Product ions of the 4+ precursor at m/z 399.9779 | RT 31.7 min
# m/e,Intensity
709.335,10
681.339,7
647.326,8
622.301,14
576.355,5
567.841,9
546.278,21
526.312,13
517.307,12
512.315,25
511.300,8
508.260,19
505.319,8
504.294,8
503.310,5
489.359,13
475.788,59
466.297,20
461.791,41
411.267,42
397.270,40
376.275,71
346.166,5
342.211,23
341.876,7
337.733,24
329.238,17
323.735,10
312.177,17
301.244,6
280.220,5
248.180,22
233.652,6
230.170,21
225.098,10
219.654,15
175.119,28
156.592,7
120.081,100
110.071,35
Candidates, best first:
* (tmt)-K(tmt)SFETFSHR: almost certain
Molecular formula: C67[13C]8H115N17[15N]2O19; Error: -0.0 ppm; Intensity explained: 49%; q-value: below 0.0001; Protein match: Aldehyde dehydrogenase, dimeric NADP-preferring (Aldh3a1, P47739); Observed mass: 1595.882 Da; Order taken from the database: K1-S2, F6-S7
Annotated peaks:
* 110.071 = imm. H
* 120.081 = imm. F
* 156.592 = y2^2
* 175.119 = y1
* 225.098 = internal SH
* 230.170 = tag ion
* 312.177 = y2
* 337.733 = b2^2
* 411.267 = b3^2
* 475.788 = b4^2
* 517.307 = b5-H2O^2
* 526.312 = b5^2
* 546.278 = y4
* 647.326 = y5

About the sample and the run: Derived from Mus musculus. The sample: strain: C57BL/6N; sex: male and female mixed in TMT set. Protease used: trypsin. The measurements used Orbitrap Exploris 240 as the mass spectrometer and HCD for fragmentation.